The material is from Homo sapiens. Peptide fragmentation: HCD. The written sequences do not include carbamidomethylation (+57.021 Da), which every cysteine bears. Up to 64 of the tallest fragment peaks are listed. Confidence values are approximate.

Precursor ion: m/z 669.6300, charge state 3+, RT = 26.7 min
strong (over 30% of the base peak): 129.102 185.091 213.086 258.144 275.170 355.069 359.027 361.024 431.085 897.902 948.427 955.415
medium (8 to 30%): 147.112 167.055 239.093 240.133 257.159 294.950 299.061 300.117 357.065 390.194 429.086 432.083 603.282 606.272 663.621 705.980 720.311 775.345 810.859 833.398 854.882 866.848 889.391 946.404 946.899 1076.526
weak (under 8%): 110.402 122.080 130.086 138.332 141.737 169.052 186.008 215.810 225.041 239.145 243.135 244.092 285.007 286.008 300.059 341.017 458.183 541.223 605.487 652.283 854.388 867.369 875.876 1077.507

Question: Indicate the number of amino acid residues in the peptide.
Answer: 18 residues in total.

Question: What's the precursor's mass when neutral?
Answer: It comes to 2005.868 Da, via (m/z − 1.00728) × 3.

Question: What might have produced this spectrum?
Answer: PDSSATNEEKDLNSEDQK
Chance of being right: 99%

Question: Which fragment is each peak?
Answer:
- 129.102: y(1)-H2O
- 130.086: y(1)-NH3
- 147.112: y(1)
- 185.091: a(2)
- 213.086: b(2)
- 244.092: NE internal
- 257.159: y(2)-H2O
- 258.144: y(2)-NH3
- 275.170: y(2)
- 300.117: b(3)
- 390.194: y(3)
- 458.183: b(5)
- 541.223: b(6)-H2O
- 603.282: y(10)^2
- 606.272: y(5)
- 663.621: precursor-H2O^3
- 720.311: y(6)
- 775.345: y(13)^2
- 810.859: y(14)^2
- 833.398: y(7)
- 854.388: y(15)^2
- 854.882: y(15)^2 M+1
- 866.848: b(16)^2
- 889.391: y(16)-NH3^2
- 897.902: y(16)^2
- 946.404: y(17)-H2O^2
- 946.899: y(17)-NH3^2
- 948.427: y(8)
- 955.415: y(17)^2
- 1076.526: y(9)